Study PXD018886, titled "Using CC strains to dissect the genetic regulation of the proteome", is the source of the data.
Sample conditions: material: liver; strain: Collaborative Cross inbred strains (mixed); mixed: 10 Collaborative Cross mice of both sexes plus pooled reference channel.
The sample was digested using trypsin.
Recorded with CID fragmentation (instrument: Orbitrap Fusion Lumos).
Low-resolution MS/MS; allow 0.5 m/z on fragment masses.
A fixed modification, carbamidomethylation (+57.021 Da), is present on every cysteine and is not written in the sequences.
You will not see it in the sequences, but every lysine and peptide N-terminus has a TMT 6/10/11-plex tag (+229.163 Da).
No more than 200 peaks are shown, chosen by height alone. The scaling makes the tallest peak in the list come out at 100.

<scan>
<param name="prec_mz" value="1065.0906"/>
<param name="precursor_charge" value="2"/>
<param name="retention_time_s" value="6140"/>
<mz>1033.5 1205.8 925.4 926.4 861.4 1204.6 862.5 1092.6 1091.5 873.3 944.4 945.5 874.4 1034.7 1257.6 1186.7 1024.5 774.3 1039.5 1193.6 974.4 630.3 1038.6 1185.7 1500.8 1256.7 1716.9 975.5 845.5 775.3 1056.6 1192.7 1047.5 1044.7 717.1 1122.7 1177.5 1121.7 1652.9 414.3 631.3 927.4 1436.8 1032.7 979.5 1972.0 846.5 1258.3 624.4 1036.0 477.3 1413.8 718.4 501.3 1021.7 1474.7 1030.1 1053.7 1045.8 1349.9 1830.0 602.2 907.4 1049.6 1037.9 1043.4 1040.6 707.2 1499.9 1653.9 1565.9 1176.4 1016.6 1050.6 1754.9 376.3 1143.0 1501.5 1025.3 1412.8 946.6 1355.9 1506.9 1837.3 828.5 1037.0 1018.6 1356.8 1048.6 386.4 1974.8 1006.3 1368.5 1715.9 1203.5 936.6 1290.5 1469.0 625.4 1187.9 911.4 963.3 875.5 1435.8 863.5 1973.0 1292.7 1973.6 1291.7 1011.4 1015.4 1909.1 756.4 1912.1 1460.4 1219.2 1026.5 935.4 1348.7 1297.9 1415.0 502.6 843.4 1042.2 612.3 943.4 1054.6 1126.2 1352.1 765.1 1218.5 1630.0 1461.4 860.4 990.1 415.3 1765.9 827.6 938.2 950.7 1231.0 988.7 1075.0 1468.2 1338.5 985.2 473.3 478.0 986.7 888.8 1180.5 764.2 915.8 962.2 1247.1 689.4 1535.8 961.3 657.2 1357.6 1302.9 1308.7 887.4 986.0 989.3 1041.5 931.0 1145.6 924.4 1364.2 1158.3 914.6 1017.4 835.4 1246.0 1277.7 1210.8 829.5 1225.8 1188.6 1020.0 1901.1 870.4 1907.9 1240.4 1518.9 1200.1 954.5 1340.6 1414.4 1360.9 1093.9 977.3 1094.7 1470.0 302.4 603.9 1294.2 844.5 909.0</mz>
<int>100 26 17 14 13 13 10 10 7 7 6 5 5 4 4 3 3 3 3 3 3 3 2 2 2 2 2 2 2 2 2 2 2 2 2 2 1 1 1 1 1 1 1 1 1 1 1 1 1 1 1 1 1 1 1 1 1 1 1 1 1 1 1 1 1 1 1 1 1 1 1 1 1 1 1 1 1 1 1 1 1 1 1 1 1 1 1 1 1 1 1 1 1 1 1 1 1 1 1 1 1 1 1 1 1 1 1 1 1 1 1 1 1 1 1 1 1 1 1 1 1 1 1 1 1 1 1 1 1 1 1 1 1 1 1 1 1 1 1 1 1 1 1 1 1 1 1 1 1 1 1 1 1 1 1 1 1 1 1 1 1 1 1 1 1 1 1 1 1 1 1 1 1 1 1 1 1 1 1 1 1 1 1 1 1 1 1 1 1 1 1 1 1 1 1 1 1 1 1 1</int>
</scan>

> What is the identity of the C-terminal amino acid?
Lysine, symbol K.

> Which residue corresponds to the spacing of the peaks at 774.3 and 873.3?
A gap of 99.0 fits valine (V), residue mass 99.1.

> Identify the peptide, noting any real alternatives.
AISESGVAFIPGM[Oxidation]FTK - 98%

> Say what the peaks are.
925.4 y6
1038.6 y7
1185.7 y8
1256.7 y9
630.3 b4
774.3 b6
873.3 b7
944.4 b8
1091.5 b9
1204.6 b10
1186.7 b10-H2O
631.3 b4 iso1
775.3 b6 iso1
874.4 b7 iso1
1187.9 b10-H2O iso1

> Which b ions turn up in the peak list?
b4, b6, b7, b8, b9 and b10.